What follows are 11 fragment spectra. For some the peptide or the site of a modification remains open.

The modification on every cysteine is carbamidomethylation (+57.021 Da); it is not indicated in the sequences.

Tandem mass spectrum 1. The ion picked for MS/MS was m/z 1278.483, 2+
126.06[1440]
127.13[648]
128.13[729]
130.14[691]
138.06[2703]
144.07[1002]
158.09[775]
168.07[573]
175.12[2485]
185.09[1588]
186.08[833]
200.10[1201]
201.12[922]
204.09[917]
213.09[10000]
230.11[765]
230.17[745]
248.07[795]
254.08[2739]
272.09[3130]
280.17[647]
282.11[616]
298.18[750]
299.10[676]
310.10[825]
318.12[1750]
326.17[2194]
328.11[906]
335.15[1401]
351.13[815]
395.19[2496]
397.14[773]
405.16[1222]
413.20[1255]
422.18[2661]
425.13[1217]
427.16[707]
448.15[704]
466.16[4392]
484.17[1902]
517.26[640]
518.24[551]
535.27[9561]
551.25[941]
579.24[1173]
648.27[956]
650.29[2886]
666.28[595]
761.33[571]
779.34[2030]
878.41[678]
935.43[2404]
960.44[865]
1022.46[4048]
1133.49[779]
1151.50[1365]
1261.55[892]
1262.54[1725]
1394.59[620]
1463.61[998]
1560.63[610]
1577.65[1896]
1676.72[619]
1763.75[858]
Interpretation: SS(ph)DPDLSVNS(ph)DQESGVEDLSCR
Certainty: 80%
Competing matches: S(ph)SDPDLSVNS(ph)DQESGVEDLSCR (confidence 10%); SSDPDLS(ph)VNS(ph)DQESGVEDLSCR (confidence 5%)
Localization is not certain.
Neutral mass: 2554.951 Da
Peaks accounted for (best match):
126.06[1440] "n/a"
127.13[648] "n/a"
128.13[729] "n/a"
130.14[691] "n/a"
138.06[2703] "n/a"
144.07[1002] "n/a"
158.09[775] "y1-NH3"
168.07[573] "n/a"
175.12[2485] "y1"
185.09[1588] "internal DP-CO"
186.08[833] "n/a"
200.10[1201] "n/a"
201.12[922] "internal LS"
204.09[917] "n/a"
213.09[10000] "internal DP"
230.11[765] "n/a"
230.17[745] "n/a"
248.07[795] "internal SC"
254.08[2739] "n/a"
272.09[3130] "b3-H3PO4"
280.17[647] "n/a"
282.11[616] "n/a"
298.18[750] "n/a"
299.10[676] "n/a"
310.10[825] "n/a"
318.12[1750] "y2-NH3"
326.17[2194] "internal PDL"
328.11[906] "internal DPD"
335.15[1401] "y2"
351.13[815] "n/a"
395.19[2496] "n/a"
397.14[773] "n/a"
405.16[1222] "y3-NH3"
413.20[1255] "internal PDLS"
422.18[2661] "y3"
425.13[1217] "n/a"
427.16[707] "n/a"
448.15[704] "n/a"
466.16[4392] "n/a"
484.17[1902] "b5-H3PO4"
517.26[640] "y4-H2O"
518.24[551] "y4-NH3"
535.27[9561] "y4"
551.25[941] "n/a"
579.24[1173] "n/a"
648.27[956] "n/a"
650.29[2886] "y5"
666.28[595] "n/a"
761.33[571] "y6-H2O"
779.34[2030] "y6"
878.41[678] "y7"
935.43[2404] "y8"
960.44[865] "n/a"
1022.46[4048] "y9"
1133.49[779] "y10-H2O"
1151.50[1365] "y10"
1261.55[892] "y11-H2O"
1262.54[1725] "y11-NH3"
1394.59[620] "y12"
1463.61[998] "y13-H3PO4"
1560.63[610] "n/a"
1577.65[1896] "y14-H3PO4"
1676.72[619] "y15-H3PO4"
1763.75[858] "y16-H3PO4"

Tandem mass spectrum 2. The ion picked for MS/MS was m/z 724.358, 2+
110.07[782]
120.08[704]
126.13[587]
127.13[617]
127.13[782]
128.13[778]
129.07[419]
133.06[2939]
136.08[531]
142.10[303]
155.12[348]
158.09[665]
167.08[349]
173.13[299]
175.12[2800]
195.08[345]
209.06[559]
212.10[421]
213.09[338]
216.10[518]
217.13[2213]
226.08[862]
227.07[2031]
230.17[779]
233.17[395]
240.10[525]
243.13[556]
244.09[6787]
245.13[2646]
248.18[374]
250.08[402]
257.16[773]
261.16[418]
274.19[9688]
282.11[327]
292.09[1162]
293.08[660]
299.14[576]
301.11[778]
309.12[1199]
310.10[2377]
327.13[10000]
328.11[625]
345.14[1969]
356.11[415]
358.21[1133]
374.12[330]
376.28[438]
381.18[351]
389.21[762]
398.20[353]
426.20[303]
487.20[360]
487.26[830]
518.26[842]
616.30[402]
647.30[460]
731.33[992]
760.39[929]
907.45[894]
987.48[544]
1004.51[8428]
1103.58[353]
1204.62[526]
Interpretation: N(deam)QTVPFLEEDVR
Certainty: 65%
Competing matches: NQ(deam)TVPFLEEDVR (confidence 35%)
Localization is not certain.
Neutral mass: 1446.701 Da
Peaks accounted for (best match):
110.07[782] "n/a"
120.08[704] "imm F"
126.13[587] "n/a"
127.13[617] "n/a"
127.13[782] "n/a"
128.13[778] "n/a"
129.07[419] "n/a"
133.06[2939] "n/a"
136.08[531] "n/a"
142.10[303] "n/a"
155.12[348] "n/a"
158.09[665] "y1-NH3"
167.08[349] "n/a"
173.13[299] "n/a"
175.12[2800] "y1"
195.08[345] "n/a"
209.06[559] "n/a"
212.10[421] "n/a"
213.09[338] "n/a"
216.10[518] "a2"
217.13[2213] "internal PF-CO"
226.08[862] "b2-H2O"
227.07[2031] "b2-NH3"
230.17[779] "n/a"
233.17[395] "internal FL-CO"
240.10[525] "n/a"
243.13[556] "internal LE"
244.09[6787] "b2"
245.13[2646] "internal PF"
248.18[374] "n/a"
250.08[402] "n/a"
257.16[773] "y2-NH3"
261.16[418] "internal FL"
274.19[9688] "y2"
282.11[327] "n/a"
292.09[1162] "n/a"
293.08[660] "n/a"
299.14[576] "n/a"
301.11[778] "n/a"
309.12[1199] "n/a"
310.10[2377] "n/a"
327.13[10000] "b3-H2O"
328.11[625] "b3-NH3"
345.14[1969] "b3"
356.11[415] "internal EED-H2O"
358.21[1133] "internal PFL"
374.12[330] "internal EED"
376.28[438] "n/a"
381.18[351] "n/a"
389.21[762] "y3"
398.20[353] "n/a"
426.20[303] "b4-H2O"
487.20[360] "internal LEED"
487.26[830] "internal PFLE"
518.26[842] "y4"
616.30[402] "internal PFLEE"
647.30[460] "y5"
731.33[992] "internal PFLEED"
760.39[929] "y6"
907.45[894] "y7"
987.48[544] "y8-NH3"
1004.51[8428] "y8"
1103.58[353] "y9"
1204.62[526] "y10"

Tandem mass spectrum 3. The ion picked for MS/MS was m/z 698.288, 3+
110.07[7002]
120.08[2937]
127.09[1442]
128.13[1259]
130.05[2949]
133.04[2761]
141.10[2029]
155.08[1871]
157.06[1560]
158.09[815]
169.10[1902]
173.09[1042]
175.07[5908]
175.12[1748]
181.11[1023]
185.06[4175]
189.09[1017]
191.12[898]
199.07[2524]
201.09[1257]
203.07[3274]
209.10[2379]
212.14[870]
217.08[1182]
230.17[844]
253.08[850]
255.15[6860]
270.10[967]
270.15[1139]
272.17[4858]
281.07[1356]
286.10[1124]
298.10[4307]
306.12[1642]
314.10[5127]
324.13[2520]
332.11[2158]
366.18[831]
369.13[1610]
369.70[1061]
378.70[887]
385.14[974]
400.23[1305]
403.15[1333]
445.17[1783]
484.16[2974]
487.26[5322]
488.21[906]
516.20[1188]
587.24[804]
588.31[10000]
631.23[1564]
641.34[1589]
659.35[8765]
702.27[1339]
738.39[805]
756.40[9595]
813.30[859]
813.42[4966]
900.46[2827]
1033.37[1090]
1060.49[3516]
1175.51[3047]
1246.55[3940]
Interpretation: DSEAFCHAN(deam)CSGPATSQPR
Certainty: 99%
Neutral mass: 2091.842 Da
Peaks accounted for:
110.07[7002] "imm H"
120.08[2937] "imm F"
127.09[1442] "internal GP-CO"
128.13[1259] "n/a"
130.05[2949] "n/a"
133.04[2761] "imm C(cam)"
141.10[2029] "internal PA-CO"
155.08[1871] "internal GP"
157.06[1560] "n/a"
158.09[815] "y1-NH3"
169.10[1902] "internal PA"
173.09[1042] "internal AT"
175.07[5908] "a2"
175.12[1748] "y1"
181.11[1023] "internal HA-CO"
185.06[4175] "b2-H2O"
189.09[1017] "internal TS"
191.12[898] "n/a"
199.07[2524] "internal SE-H2O"
201.09[1257] "internal EA"
203.07[3274] "b2"
209.10[2379] "internal HA"
212.14[870] "n/a"
217.08[1182] "internal SE"
230.17[844] "n/a"
253.08[850] "n/a"
255.15[6860] "y2-NH3"
270.10[967] "internal CH-CO"
270.15[1139] "internal PAT"
272.17[4858] "y2"
281.07[1356] "n/a"
286.10[1124] "n/a"
298.10[4307] "internal CH"
306.12[1642] "n/a"
314.10[5127] "b3-H2O"
324.13[2520] "internal HAN(deam)"
332.11[2158] "b3"
366.18[831] "n/a"
369.13[1610] "internal CHA"
369.70[1061] "y7-H2O++"
378.70[887] "y7++"
385.14[974] "b4-H2O"
400.23[1305] "y3"
403.15[1333] "b4"
445.17[1783] "internal FCH"
484.16[2974] "internal CHAN(deam)"
487.26[5322] "y4"
488.21[906] "n/a"
516.20[1188] "internal AFCH"
587.24[804] "n/a"
588.31[10000] "y5"
631.23[1564] "n/a"
641.34[1589] "y6-H2O"
659.35[8765] "y6"
702.27[1339] "n/a"
738.39[805] "y7-H2O"
756.40[9595] "y7"
813.30[859] "n/a"
813.42[4966] "y8"
900.46[2827] "y9"
1033.37[1090] "b9"
1060.49[3516] "y10"
1175.51[3047] "y11"
1246.55[3940] "y12"

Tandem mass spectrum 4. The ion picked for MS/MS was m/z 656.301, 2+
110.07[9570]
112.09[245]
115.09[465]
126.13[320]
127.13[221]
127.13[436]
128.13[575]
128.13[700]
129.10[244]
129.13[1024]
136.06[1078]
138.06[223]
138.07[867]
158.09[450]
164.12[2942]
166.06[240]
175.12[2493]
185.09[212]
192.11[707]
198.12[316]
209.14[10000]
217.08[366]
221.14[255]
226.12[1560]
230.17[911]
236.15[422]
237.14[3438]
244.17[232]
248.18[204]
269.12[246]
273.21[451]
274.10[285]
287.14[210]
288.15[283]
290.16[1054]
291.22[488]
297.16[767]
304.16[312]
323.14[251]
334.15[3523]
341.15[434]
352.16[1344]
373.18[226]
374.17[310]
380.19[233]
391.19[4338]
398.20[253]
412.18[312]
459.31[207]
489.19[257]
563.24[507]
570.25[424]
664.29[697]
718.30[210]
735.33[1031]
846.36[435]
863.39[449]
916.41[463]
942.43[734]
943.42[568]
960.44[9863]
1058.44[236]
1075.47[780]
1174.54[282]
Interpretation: no peptide assigned
Neutral mass: 1310.587 Da

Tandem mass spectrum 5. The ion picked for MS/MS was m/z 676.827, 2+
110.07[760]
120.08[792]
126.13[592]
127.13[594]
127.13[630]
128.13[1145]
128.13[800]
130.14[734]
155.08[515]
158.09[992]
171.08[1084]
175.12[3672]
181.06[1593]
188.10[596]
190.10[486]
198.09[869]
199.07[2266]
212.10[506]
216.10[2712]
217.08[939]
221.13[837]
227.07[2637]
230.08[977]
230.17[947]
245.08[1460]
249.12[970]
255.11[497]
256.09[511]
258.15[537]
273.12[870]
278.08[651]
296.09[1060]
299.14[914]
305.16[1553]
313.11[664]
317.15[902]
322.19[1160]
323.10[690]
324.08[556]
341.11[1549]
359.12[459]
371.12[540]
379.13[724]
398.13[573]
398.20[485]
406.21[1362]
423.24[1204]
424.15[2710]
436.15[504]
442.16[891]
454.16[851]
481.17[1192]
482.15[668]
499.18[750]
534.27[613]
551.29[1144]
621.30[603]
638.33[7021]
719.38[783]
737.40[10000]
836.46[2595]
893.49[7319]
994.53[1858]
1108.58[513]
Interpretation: EN(deam)NTGVVSQTFR
Certainty: 99%
Neutral mass: 1351.639 Da
Peaks accounted for:
110.07[760] "n/a"
120.08[792] "imm F"
126.13[592] "n/a"
127.13[594] "n/a"
127.13[630] "n/a"
128.13[1145] "n/a"
128.13[800] "n/a"
130.14[734] "n/a"
155.08[515] "n/a"
158.09[992] "y1-NH3"
171.08[1084] "n/a"
175.12[3672] "y1"
181.06[1593] "n/a"
188.10[596] "internal NT-CO"
190.10[486] "n/a"
198.09[869] "internal NT-H2O"
199.07[2266] "n/a"
212.10[506] "n/a"
216.10[2712] "internal NT"
217.08[939] "a2"
221.13[837] "internal TF-CO"
227.07[2637] "b2-H2O"
230.08[977] "internal N(deam)N"
230.17[947] "n/a"
245.08[1460] "b2"
249.12[970] "internal TF"
255.11[497] "internal NTG-H2O"
256.09[511] "n/a"
258.15[537] "internal TGV"
273.12[870] "internal NTG"
278.08[651] "n/a"
296.09[1060] "n/a"
299.14[914] "internal SQT-H2O"
305.16[1553] "y2-NH3"
313.11[664] "n/a"
317.15[902] "internal SQT"
322.19[1160] "y2"
323.10[690] "n/a"
324.08[556] "n/a"
341.11[1549] "b3-H2O"
359.12[459] "b3"
371.12[540] "n/a"
379.13[724] "n/a"
398.13[573] "n/a"
398.20[485] "n/a"
406.21[1362] "y3-NH3"
423.24[1204] "y3"
424.15[2710] "n/a"
436.15[504] "n/a"
442.16[891] "b4-H2O"
454.16[851] "n/a"
481.17[1192] "n/a"
482.15[668] "n/a"
499.18[750] "b5-H2O"
534.27[613] "y4-NH3"
551.29[1144] "y4"
621.30[603] "y5-NH3"
638.33[7021] "y5"
719.38[783] "y6-H2O"
737.40[10000] "y6"
836.46[2595] "y7"
893.49[7319] "y8"
994.53[1858] "y9"
1108.58[513] "y10"

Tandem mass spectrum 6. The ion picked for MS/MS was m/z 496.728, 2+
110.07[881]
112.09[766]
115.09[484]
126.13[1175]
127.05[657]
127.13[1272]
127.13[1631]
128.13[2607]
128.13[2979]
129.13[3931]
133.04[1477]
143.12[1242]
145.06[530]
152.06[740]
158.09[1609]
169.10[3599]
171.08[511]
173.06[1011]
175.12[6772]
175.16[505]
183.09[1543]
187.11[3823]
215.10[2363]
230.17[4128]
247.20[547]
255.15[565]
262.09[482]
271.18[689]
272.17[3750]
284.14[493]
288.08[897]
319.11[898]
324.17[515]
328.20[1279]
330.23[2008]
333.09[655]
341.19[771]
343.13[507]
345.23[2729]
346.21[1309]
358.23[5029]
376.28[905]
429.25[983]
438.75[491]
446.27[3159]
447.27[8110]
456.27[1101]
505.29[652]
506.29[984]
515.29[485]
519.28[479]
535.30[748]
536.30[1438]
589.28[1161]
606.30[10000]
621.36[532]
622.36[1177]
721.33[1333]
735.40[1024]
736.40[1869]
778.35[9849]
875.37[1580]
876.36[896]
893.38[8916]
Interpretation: VDGN(deam)CTGLR
Certainty: 99%
Neutral mass: 991.441 Da
Peaks accounted for:
110.07[881] "n/a"
112.09[766] "imm R-NH3"
115.09[484] "n/a"
126.13[1175] "n/a"
127.05[657] "n/a"
127.13[1272] "n/a"
127.13[1631] "n/a"
128.13[2607] "n/a"
128.13[2979] "n/a"
129.13[3931] "n/a"
133.04[1477] "imm C(cam)"
143.12[1242] "n/a"
145.06[530] "internal DG-CO"
152.06[740] "n/a"
158.09[1609] "y1-NH3"
169.10[3599] "n/a"
171.08[511] "n/a"
173.06[1011] "internal DG"
175.12[6772] "y1"
175.16[505] "n/a"
183.09[1543] "n/a"
187.11[3823] "a2"
215.10[2363] "b2"
230.17[4128] "n/a"
247.20[547] "n/a"
255.15[565] "n/a"
262.09[482] "internal CT"
271.18[689] "y2-NH3"
272.17[3750] "n/a"
284.14[493] "n/a"
288.08[897] "internal DGN(deam)"
319.11[898] "internal CTG"
324.17[515] "n/a"
328.20[1279] "y3-NH3"
330.23[2008] "n/a"
333.09[655] "internal GN(deam)C"
341.19[771] "n/a"
343.13[507] "n/a"
345.23[2729] "y3"
346.21[1309] "n/a"
358.23[5029] "n/a"
376.28[905] "n/a"
429.25[983] "y4-NH3"
438.75[491] "n/a"
446.27[3159] "y4"
447.27[8110] "n/a"
456.27[1101] "n/a"
505.29[652] "n/a"
506.29[984] "n/a"
515.29[485] "n/a"
519.28[479] "n/a"
535.30[748] "n/a"
536.30[1438] "n/a"
589.28[1161] "y5-NH3"
606.30[10000] "y5"
621.36[532] "n/a"
622.36[1177] "n/a"
721.33[1333] "y6"
735.40[1024] "n/a"
736.40[1869] "n/a"
778.35[9849] "y7"
875.37[1580] "y8-H2O"
876.36[896] "y8-NH3"
893.38[8916] "y8"

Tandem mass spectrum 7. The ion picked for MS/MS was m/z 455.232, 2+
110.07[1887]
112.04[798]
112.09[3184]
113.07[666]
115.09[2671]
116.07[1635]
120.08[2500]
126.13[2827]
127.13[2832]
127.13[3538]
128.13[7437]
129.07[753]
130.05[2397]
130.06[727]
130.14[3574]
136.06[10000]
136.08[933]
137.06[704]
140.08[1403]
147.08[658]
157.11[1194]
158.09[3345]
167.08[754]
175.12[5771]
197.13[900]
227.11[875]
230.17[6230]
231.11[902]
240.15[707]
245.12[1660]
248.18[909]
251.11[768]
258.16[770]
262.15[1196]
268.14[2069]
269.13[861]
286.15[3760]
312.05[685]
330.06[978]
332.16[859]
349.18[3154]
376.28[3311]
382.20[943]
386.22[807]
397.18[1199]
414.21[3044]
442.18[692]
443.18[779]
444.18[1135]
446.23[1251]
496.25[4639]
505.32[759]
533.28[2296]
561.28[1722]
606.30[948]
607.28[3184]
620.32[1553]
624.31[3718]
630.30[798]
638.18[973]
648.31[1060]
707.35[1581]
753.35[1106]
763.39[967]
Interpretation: Q(deam)RQFSSR
Certainty: 99%
Neutral mass: 908.449 Da
Peaks accounted for:
110.07[1887] "n/a"
112.04[798] "n/a"
112.09[3184] "imm R-NH3"
113.07[666] "n/a"
115.09[2671] "n/a"
116.07[1635] "n/a"
120.08[2500] "imm F"
126.13[2827] "n/a"
127.13[2832] "n/a"
127.13[3538] "n/a"
128.13[7437] "n/a"
129.07[753] "n/a"
130.05[2397] "n/a"
130.06[727] "n/a"
130.14[3574] "n/a"
136.06[10000] "n/a"
136.08[933] "n/a"
137.06[704] "n/a"
140.08[1403] "n/a"
147.08[658] "n/a"
157.11[1194] "y1-H2O"
158.09[3345] "y1-NH3"
167.08[754] "n/a"
175.12[5771] "y1"
197.13[900] "n/a"
227.11[875] "n/a"
230.17[6230] "n/a"
231.11[902] "n/a"
240.15[707] "n/a"
245.12[1660] "y2-NH3"
248.18[909] "n/a"
251.11[768] "n/a"
258.16[770] "a2"
262.15[1196] "y2"
268.14[2069] "b2-H2O"
269.13[861] "b2-NH3"
286.15[3760] "b2"
312.05[685] "n/a"
330.06[978] "n/a"
332.16[859] "y3-NH3"
349.18[3154] "y3"
376.28[3311] "n/a"
382.20[943] "y6-NH3++"
386.22[807] "a3"
397.18[1199] "b3-NH3"
414.21[3044] "b3"
442.18[692] "n/a"
443.18[779] "n/a"
444.18[1135] "n/a"
446.23[1251] "prec-H2O++"
496.25[4639] "y4"
505.32[759] "n/a"
533.28[2296] "a4"
561.28[1722] "b4"
606.30[948] "y5-H2O"
607.28[3184] "y5-NH3"
620.32[1553] "a5"
624.31[3718] "y5"
630.30[798] "b5-H2O"
638.18[973] "n/a"
648.31[1060] "b5"
707.35[1581] "n/a"
753.35[1106] "n/a"
763.39[967] "y6-NH3"

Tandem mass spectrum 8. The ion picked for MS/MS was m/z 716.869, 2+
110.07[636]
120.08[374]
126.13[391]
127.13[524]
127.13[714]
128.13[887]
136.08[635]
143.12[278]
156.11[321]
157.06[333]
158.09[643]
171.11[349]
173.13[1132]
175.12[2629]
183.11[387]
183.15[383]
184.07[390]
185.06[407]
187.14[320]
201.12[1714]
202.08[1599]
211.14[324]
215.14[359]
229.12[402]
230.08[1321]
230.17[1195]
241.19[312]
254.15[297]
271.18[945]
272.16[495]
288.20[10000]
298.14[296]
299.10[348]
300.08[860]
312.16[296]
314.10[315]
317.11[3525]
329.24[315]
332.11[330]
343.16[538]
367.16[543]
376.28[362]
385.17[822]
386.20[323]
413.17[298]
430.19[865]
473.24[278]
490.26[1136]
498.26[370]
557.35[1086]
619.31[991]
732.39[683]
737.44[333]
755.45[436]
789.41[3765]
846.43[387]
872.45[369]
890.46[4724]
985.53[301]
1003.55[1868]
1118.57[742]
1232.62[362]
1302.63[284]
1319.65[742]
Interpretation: ISNN(deam)LTGLESDLR
Certainty: 85%
Competing matches: ISN(deam)NLTGLESDLR (confidence 15%)
Localization is not certain.
Neutral mass: 1431.723 Da
Peaks accounted for (best match):
110.07[636] "n/a"
120.08[374] "n/a"
126.13[391] "n/a"
127.13[524] "n/a"
127.13[714] "n/a"
128.13[887] "n/a"
136.08[635] "n/a"
143.12[278] "internal GL-CO"
156.11[321] "n/a"
157.06[333] "n/a"
158.09[643] "y1-NH3"
171.11[349] "internal GL"
173.13[1132] "a2"
175.12[2629] "y1"
183.11[387] "b2-H2O"
183.15[383] "n/a"
184.07[390] "internal SN-H2O"
185.06[407] "n/a"
187.14[320] "internal LT-CO"
201.12[1714] "b2"
202.08[1599] "internal SN"
211.14[324] "n/a"
215.14[359] "internal LT"
229.12[402] "internal N(deam)L"
230.08[1321] "internal NN(deam)"
230.17[1195] "n/a"
241.19[312] "n/a"
254.15[297] "internal LTG-H2O"
271.18[945] "y2-NH3"
272.16[495] "internal LTG"
288.20[10000] "y2"
298.14[296] "b3-NH3"
299.10[348] "internal SNN(deam)-H2O"
300.08[860] "n/a"
312.16[296] "n/a"
314.10[315] "internal ESD-H2O"
317.11[3525] "internal SNN(deam)"
329.24[315] "n/a"
332.11[330] "internal ESD"
343.16[538] "internal NN(deam)L"
367.16[543] "n/a"
376.28[362] "n/a"
385.17[822] "n/a"
386.20[323] "y3-NH3"
413.17[298] "b4-NH3"
430.19[865] "b4"
473.24[278] "y4-NH3"
490.26[1136] "y4"
498.26[370] "n/a"
557.35[1086] "n/a"
619.31[991] "y5"
732.39[683] "y6"
737.44[333] "n/a"
755.45[436] "n/a"
789.41[3765] "y7"
846.43[387] "n/a"
872.45[369] "y8-H2O"
890.46[4724] "y8"
985.53[301] "y9-H2O"
1003.55[1868] "y9"
1118.57[742] "y10"
1232.62[362] "y11"
1302.63[284] "y12-NH3"
1319.65[742] "y12"

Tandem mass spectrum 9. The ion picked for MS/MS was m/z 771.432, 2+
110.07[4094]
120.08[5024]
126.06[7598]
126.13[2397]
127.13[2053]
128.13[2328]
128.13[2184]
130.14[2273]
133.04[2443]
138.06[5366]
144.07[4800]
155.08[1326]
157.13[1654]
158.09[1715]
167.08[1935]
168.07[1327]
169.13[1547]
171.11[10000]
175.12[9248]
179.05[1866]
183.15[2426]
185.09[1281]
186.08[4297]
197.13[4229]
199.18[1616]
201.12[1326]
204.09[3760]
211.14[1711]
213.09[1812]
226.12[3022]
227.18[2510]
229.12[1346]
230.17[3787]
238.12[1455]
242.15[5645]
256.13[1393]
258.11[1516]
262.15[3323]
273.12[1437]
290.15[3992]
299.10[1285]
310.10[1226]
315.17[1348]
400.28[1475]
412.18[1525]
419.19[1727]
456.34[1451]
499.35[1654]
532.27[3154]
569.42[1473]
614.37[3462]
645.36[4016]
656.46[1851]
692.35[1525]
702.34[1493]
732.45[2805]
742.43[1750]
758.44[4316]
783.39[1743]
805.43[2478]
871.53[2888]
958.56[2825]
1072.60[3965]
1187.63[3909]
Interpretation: LGALN(deam)NSLLLLEDR
Certainty: 98%
Neutral mass: 1540.849 Da
Peaks accounted for:
110.07[4094] "n/a"
120.08[5024] "n/a"
126.06[7598] "n/a"
126.13[2397] "n/a"
127.13[2053] "n/a"
128.13[2328] "n/a"
128.13[2184] "n/a"
130.14[2273] "n/a"
133.04[2443] "n/a"
138.06[5366] "n/a"
144.07[4800] "n/a"
155.08[1326] "n/a"
157.13[1654] "n/a"
158.09[1715] "y1-NH3"
167.08[1935] "n/a"
168.07[1327] "n/a"
169.13[1547] "n/a"
171.11[10000] "b2"
175.12[9248] "y1"
179.05[1866] "n/a"
183.15[2426] "n/a"
185.09[1281] "n/a"
186.08[4297] "n/a"
197.13[4229] "n/a"
199.18[1616] "n/a"
201.12[1326] "n/a"
204.09[3760] "n/a"
211.14[1711] "n/a"
213.09[1812] "n/a"
226.12[3022] "n/a"
227.18[2510] "n/a"
229.12[1346] "n/a"
230.17[3787] "n/a"
238.12[1455] "n/a"
242.15[5645] "b3"
256.13[1393] "n/a"
258.11[1516] "n/a"
262.15[3323] "n/a"
273.12[1437] "y2-NH3"
290.15[3992] "y2"
299.10[1285] "n/a"
310.10[1226] "n/a"
315.17[1348] "internal NSL"
400.28[1475] "n/a"
412.18[1525] "n/a"
419.19[1727] "y3"
456.34[1451] "n/a"
499.35[1654] "n/a"
532.27[3154] "y4"
569.42[1473] "n/a"
614.37[3462] "n/a"
645.36[4016] "y5"
656.46[1851] "n/a"
692.35[1525] "n/a"
702.34[1493] "n/a"
732.45[2805] "n/a"
742.43[1750] "n/a"
758.44[4316] "y6"
783.39[1743] "n/a"
805.43[2478] "n/a"
871.53[2888] "y7"
958.56[2825] "y8"
1072.60[3965] "y9"
1187.63[3909] "y10"

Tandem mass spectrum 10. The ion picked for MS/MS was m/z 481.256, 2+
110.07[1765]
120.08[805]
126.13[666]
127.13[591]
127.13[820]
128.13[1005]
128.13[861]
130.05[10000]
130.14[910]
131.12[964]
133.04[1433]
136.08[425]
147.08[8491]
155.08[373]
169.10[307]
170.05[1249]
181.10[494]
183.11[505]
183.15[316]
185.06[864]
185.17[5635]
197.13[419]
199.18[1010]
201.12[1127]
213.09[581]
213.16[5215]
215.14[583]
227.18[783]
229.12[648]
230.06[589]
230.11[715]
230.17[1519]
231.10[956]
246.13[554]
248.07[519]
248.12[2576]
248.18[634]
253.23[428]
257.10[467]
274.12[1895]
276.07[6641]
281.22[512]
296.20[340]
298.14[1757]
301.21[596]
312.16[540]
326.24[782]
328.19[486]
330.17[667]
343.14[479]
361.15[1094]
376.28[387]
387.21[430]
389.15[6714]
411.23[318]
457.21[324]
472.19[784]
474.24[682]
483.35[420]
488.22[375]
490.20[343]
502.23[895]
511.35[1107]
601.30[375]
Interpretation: not identified
Neutral mass: 960.497 Da

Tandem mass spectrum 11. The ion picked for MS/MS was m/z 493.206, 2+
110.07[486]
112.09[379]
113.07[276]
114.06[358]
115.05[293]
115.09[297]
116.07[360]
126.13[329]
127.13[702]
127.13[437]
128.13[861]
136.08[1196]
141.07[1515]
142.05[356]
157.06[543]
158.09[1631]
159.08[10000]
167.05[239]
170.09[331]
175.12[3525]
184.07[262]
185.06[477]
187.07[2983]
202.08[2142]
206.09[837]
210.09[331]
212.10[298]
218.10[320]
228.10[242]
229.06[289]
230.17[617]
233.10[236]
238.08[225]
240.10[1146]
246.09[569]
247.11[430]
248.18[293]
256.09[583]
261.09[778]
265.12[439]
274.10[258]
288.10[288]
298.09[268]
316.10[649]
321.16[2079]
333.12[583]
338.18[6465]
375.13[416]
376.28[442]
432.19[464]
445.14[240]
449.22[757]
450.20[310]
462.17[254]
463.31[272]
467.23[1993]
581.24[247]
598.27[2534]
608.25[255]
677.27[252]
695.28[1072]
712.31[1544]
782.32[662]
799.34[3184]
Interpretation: N(deam)ASNMEYR
Certainty: 99%
Neutral mass: 984.397 Da
Peaks accounted for:
110.07[486] "n/a"
112.09[379] "imm R-NH3"
113.07[276] "n/a"
114.06[358] "n/a"
115.05[293] "n/a"
115.09[297] "n/a"
116.07[360] "n/a"
126.13[329] "n/a"
127.13[702] "n/a"
127.13[437] "n/a"
128.13[861] "n/a"
136.08[1196] "imm Y"
141.07[1515] "n/a"
142.05[356] "n/a"
157.06[543] "n/a"
158.09[1631] "y1-NH3"
159.08[10000] "a2"
167.05[239] "n/a"
170.09[331] "n/a"
175.12[3525] "y1"
184.07[262] "internal SN-H2O"
185.06[477] "n/a"
187.07[2983] "b2"
202.08[2142] "internal SN"
206.09[837] "n/a"
210.09[331] "n/a"
212.10[298] "n/a"
218.10[320] "internal NM-CO"
228.10[242] "n/a"
229.06[289] "n/a"
230.17[617] "n/a"
233.10[236] "internal ME-CO"
238.08[225] "n/a"
240.10[1146] "n/a"
246.09[569] "internal NM"
247.11[430] "n/a"
248.18[293] "n/a"
256.09[583] "b3-H2O"
261.09[778] "internal ME"
265.12[439] "n/a"
274.10[258] "b3"
288.10[288] "n/a"
298.09[268] "n/a"
316.10[649] "n/a"
321.16[2079] "y2-NH3"
333.12[583] "internal SNM"
338.18[6465] "y2"
375.13[416] "internal NME"
376.28[442] "n/a"
432.19[464] "n/a"
445.14[240] "n/a"
449.22[757] "y3-H2O"
450.20[310] "y3-NH3"
462.17[254] "internal SNME"
463.31[272] "n/a"
467.23[1993] "y3"
581.24[247] "y4-NH3"
598.27[2534] "y4"
608.25[255] "n/a"
677.27[252] "n/a"
695.28[1072] "y5-NH3"
712.31[1544] "y5"
782.32[662] "y6-NH3"
799.34[3184] "y6"

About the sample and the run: Sample organism: Mus musculus. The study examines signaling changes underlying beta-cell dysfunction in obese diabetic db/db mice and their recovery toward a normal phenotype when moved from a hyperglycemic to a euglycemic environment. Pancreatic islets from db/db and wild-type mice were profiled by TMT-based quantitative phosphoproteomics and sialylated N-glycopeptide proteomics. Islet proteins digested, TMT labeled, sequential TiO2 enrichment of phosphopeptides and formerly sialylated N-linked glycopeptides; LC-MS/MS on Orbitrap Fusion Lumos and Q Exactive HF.